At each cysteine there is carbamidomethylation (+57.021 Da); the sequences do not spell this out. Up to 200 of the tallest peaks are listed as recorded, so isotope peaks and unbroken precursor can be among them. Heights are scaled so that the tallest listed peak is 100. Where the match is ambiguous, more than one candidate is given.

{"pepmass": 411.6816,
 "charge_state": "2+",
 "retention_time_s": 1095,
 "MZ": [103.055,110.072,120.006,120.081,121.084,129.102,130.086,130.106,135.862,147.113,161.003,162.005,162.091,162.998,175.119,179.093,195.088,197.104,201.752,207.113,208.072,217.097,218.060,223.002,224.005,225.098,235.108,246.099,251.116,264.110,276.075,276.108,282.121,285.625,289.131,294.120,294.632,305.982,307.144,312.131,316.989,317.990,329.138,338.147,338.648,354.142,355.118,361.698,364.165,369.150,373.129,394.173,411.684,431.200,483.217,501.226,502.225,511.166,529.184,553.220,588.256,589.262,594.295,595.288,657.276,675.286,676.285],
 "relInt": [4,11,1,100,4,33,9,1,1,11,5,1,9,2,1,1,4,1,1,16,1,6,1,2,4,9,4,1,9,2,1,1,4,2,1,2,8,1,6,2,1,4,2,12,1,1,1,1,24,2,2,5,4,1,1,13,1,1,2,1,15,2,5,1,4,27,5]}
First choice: FSSHGCK
Confidence: 0.99
Modified residues: only the fixed ones | Chemical formula: C34H51N11O11S | Calculated mass: 821.3490 Da | Error: -0.5 ppm | Explained intensity: 85% | Bond coverage: 6 of 6 | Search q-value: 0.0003 | From protein: Complement component C7 (C7, P10643) | Position in protein: 348-354 | Protein's organism: Homo sapiens | Residues whose order the peaks leave open: none
Peak annotations:
mz,ion
147.113,y1
307.144,y2
364.165,y3
501.226,y4
251.116,y4^2+
588.256,y5
294.632,y5^2+
675.286,y6
338.147,y6^2+
235.108,b2
129.102,y1-H2O
130.086,y1-NH3
289.131,y2-H2O
483.217,y4-H2O
285.625,y5-H2O^2+
657.276,y6-H2O
329.138,y6-H2O^2+
217.097,b2-H2O
207.113,a2
411.684,precursor^2+
195.088,int. HG
197.104,int. SH-CO
218.060,int. GC
225.098,int. SH
264.110,int. SHG-H2O
282.121,int. SHG
294.120,int. SSH-H2O
312.131,int. SSH
355.118,int. HGC
369.150,int. SSHG
110.072,Imm-H
120.081,Imm-F
121.084,Imm-F isotope
130.106,y1-H2O isotope
338.648,y6^2+ isotope
502.225,y4 isotope
589.262,y5 isotope
676.285,y6 isotope

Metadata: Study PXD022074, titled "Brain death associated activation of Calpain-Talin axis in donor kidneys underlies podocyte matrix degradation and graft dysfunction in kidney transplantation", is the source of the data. The sample was sourced from Homo sapiens. Sample conditions: run type: fraction series; material: kidney cortex biopsy, pooled; fraction: gel slice 08. Digested with trypsin. Instrument = Q Exactive HF.